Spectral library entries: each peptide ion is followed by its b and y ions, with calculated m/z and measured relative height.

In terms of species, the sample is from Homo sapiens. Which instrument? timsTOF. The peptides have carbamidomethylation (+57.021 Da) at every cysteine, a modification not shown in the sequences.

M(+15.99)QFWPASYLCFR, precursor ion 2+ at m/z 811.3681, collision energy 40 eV
    276.101  41% (b(2))
    322.187  18% (y(2))
    423.170  83% (b(3))
    482.218  17% (y(3))
    595.302  16% (y(4))
    609.249  24% (b(4))
    706.302  27% (b(5))
    758.365  18% (y(5))
    777.339  25% (b(6))
    845.397  10% (y(6))
    864.371  25% (b(7))
    916.435  20% (y(7))
    1013.487  100% (y(8))
    1027.434  21% (b(8))
    1140.518  13% (b(9))
    1199.567  8% (y(9))
    1346.635  13% (y(10))

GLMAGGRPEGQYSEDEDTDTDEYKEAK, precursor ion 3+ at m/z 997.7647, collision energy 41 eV
    347.193  80% (y(3))
    475.287  31% (y(4))
    492.238  52% (y(8)++)
    600.275  28% (y(10)++)
    638.351  100% (y(5))
    657.788  52% (y(11)++)
    869.430  67% (b(9))
    882.420  30% (y(7))
    983.468  76% (y(8))
    1004.913  90% (b(19)++)
    1054.510  53% (b(11))
    1098.495  22% (y(9))
    1314.570  23% (y(11))

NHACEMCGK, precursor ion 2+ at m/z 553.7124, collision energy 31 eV
    252.109  34% (b(2))
    323.146  32% (b(3))
    364.165  35% (y(3))
    483.177  18% (b(4))
    495.205  42% (y(4))
    612.219  29% (b(5))
    624.248  10% (y(5))
    743.260  11% (b(6))
    784.279  16% (y(6))
    855.316  100% (y(7))
    903.291  25% (b(7))
    960.312  8% (b(8))
    992.375  25% (y(8))

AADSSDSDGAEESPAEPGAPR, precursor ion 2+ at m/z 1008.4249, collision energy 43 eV
    272.172  62% (y(2))
    345.140  70% (b(4))
    400.230  65% (y(4))
    497.283  100% (y(5))
    547.199  17% (b(6))
    626.326  49% (y(6))
    749.258  76% (b(8))
    794.416  75% (y(8))
    877.317  28% (b(10))
    881.448  72% (y(9))
    1006.360  48% (b(11))
    1010.490  19% (y(10))
    1135.402  15% (b(12))
    1139.533  52% (y(11))
    1210.570  40% (y(12))
    1222.434  18% (b(13))
    1267.591  21% (y(13))

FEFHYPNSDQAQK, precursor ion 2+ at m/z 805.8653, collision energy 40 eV
    346.208  100% (y(3))
    474.267  43% (y(4))
    561.246  28% (b(4))
    589.294  18% (y(5))
    724.309  93% (b(5))
    887.422  41% (y(8))
    1050.485  51% (y(9))
    1187.544  26% (y(10))
    1265.522  25% (b(10))
    1336.559  52% (b(11))

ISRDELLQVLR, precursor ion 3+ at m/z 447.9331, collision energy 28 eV
    288.203  41% (y(2))
    357.224  4% (b(3))
    387.271  13% (y(3))
    472.251  20% (b(4))
    515.330  65% (y(4))
    571.338  16% (y(9)++)
    601.294  100% (b(5))
    614.854  26% (y(10)++)
    628.414  15% (y(5))
    714.378  32% (b(6))
    741.498  18% (y(6))
    827.462  12% (b(7))
    870.541  12% (y(7))

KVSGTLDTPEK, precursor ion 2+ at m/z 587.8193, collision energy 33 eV
    276.155  47% (y(2))
    315.203  39% (b(3))
    372.224  41% (b(4))
    373.208  92% (y(3))
    473.272  38% (b(5))
    474.256  97% (y(4))
    586.356  49% (b(6))
    589.283  67% (y(5))
    701.383  40% (b(7))
    702.367  35% (y(6))
    802.430  85% (b(8))
    803.415  23% (y(7))
    860.436  33% (y(8))
    947.468  100% (y(9))
    1028.526  34% (b(10))
    1046.536  20% (y(10))

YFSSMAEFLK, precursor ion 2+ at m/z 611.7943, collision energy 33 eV
    311.139  21% (b(2))
    407.265  24% (y(3))
    485.203  3% (b(4))
    536.308  29% (y(4))
    607.345  39% (y(5))
    738.385  34% (y(6))
    825.417  11% (y(7))
    912.450  100% (y(8))
    1059.518  36% (y(9))

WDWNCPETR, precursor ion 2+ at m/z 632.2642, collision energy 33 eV
    276.167  96% (y(2))
    502.262  73% (y(4))
    662.293  100% (y(5))
    776.336  46% (y(6))
    962.415  95% (y(7))
    1077.442  53% (y(8))

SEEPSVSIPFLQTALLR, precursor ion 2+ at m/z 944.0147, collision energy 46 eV
    217.082  66% (b(2))
    573.372  28% (y(5))
    629.278  57% (b(6))
    701.430  54% (y(6))
    716.310  49% (b(7))
    829.394  27% (b(8))
    926.447  52% (b(9))
    961.583  11% (y(8))
    1058.636  100% (y(9))
    1171.720  13% (y(10))
    1258.752  58% (y(11))
    1357.820  20% (y(12))